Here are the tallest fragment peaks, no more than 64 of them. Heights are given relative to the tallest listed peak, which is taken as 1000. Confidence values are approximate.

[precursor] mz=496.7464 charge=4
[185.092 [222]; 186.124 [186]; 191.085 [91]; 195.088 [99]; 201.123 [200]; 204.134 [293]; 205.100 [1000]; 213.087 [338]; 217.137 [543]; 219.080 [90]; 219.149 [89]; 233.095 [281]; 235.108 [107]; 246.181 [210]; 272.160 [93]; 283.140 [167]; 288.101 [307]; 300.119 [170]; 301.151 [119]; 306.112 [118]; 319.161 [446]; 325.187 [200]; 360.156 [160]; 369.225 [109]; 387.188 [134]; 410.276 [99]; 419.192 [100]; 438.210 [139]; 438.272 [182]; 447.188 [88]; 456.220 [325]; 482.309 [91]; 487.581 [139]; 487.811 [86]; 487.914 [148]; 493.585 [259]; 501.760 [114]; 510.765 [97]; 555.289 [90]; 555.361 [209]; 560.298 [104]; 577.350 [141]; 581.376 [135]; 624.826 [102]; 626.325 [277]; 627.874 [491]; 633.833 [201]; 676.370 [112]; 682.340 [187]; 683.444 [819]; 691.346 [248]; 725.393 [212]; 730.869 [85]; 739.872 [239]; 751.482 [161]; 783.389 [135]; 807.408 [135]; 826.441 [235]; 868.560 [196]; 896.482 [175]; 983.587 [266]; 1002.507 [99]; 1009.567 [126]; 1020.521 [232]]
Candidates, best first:
#1 SSMISPDFVGHTVAVHN(deam)GK [0.99]
Modified residues: deamidation on N17
Share of listed intensity explained: 42%
Bonds covered: 14 of 18
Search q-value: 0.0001
From protein: Small ribosomal subunit protein uS19 (rpsS, Q8KAH6)
Location: 37-55
Organism: Chlorobaculum tepidum
Neutral mass: 1982.956 Da
Order not fixed by the main ion series: S1-M3, G10-H11, G18-K19
Annotation: {"186.12": "y2-H2O", "204.13": "y2", "272.16": "internal TVA", "288.10": "b3-H2O", "300.12": "internal SPD", "301.15": "y3-H2O", "306.11": "b3", "319.16": "y3", "360.16": "internal PDF", "419.19": "b4", "438.21": "y4-H2O", "447.19": "internal SPDF", "456.22": "y4", "493.59": "y14 3+", "501.76": "y10-H2O 2+", "510.77": "y10 2+", "555.29": "y5", "560.30": "y11 2+", "624.83": "y12-H2O 2+", "626.33": "y6", "633.83": "y12 2+", "682.34": "y13-H2O 2+", "691.35": "y13 2+", "725.39": "y7", "730.87": "y14-H2O 2+", "739.87": "y14 2+", "783.39": "y15 2+", "826.44": "y8", "1002.51": "y10-H2O", "1020.52": "y10"}

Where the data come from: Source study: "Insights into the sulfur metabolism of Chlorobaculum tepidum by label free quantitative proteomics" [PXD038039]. Sampled organism(s): Chlorobaculum tepidum TLS. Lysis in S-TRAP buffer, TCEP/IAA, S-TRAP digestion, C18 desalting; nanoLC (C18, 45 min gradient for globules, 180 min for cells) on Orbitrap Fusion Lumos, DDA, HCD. Sample details: material: whole cell lysate; time: 20 hours post incubation. The peptides come from proteins digested with trypsin. Method used for fragmentation: HCD.